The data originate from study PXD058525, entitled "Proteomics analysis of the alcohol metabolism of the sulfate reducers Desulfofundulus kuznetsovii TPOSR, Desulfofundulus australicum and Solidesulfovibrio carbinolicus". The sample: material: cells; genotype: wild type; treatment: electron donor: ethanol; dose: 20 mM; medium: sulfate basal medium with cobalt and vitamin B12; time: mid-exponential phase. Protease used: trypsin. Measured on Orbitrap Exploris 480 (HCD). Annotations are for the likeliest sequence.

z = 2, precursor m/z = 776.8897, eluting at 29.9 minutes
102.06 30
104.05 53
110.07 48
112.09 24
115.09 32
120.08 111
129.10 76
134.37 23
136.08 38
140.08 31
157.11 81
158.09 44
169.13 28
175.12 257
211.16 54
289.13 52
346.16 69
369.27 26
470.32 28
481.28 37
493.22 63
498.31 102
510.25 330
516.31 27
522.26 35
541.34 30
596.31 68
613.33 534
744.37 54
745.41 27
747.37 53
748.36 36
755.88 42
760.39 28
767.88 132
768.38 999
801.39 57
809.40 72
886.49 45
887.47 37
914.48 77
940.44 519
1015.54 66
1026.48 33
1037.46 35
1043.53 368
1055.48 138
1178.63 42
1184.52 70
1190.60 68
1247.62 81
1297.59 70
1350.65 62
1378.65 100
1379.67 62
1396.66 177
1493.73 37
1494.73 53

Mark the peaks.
{"175.12": "y_1", "510.25": "y_4", "809.40": "y_7", "940.44": "y_8", "1055.48": "y_9", "1184.52": "y_10", "1297.59": "y_11", "1396.66": "y_12", "369.27": "b_3", "498.31": "b_4", "613.33": "b_5", "744.37": "b_6", "801.39": "b_7", "914.48": "b_8", "1043.53": "b_9", "522.26": "b_9 2+", "1190.60": "b_10", "1247.62": "b_11", "1378.65": "b_12", "157.11": "y_1-H2O", "158.09": "y_1-NH3", "289.13": "y_2-NH3", "346.16": "y_3-NH3", "493.22": "y_4-NH3", "1037.46": "y_9-H2O", "481.28": "b_4-NH3", "596.31": "b_5-NH3", "1026.48": "b_9-NH3", "886.49": "a_8", "1350.65": "a_12", "767.88": "precursor-H2O 2+", "768.38": "precursor-NH3 2+", "102.06": "Imm-E", "104.05": "Imm-M", "112.09": "Imm-R-NH3", "120.08": "Imm-F"}

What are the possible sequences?
RVLEDMGLEFGMR [confident, 99%]